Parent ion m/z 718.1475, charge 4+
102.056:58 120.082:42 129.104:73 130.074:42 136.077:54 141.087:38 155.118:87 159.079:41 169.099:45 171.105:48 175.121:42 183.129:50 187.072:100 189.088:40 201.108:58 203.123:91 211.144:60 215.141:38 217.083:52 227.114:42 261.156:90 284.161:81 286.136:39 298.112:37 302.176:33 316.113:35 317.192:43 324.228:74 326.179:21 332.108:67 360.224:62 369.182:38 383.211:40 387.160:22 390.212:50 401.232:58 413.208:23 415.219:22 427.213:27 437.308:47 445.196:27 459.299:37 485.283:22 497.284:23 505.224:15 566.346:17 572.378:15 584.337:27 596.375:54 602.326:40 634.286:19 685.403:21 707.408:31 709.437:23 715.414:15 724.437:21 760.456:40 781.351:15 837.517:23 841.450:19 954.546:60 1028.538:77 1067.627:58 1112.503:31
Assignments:
- 203.12: a2
- 261.16: y2
- 129.10: y1-H2O
- 360.22: y3
- 954.55: b9
- 102.06: E immonium
- 1067.63: b10
- 760.46: y7
- 459.30: y4
- 841.45: b8
- 572.38: y5
Suggested sequence: VMQSGKPLLIISEDVEGEALSTLVVNK
Probability: 90%
PTMs: none
Elemental formula: C126H217N31O42S
Monoisotopic mass: 2868.5518 Da
Intensity explained: 22%
Bonds covered: 8 of 26
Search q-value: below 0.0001
Protein match: Chaperonin GroEL 2 (groEL2, Q8NM64)
Organism: Corynebacterium glutamicum
Neutral mass: 2868.561 Da
Residues whose order the peaks leave open: V1-L8, I11-L20, S21-T22, N26-K27

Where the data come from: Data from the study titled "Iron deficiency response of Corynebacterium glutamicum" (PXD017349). Species sampled: Corynebacterium glutamicum ATCC 13032. The sample: strain: ATCC 13032; genotype: wild type; material: cells; medium: glucose minimal medium; time: late exponential phase; treatment: regular iron; dose: 36 µM iron. Digestion enzyme: trypsin. Data were collected on TripleTOF 6600.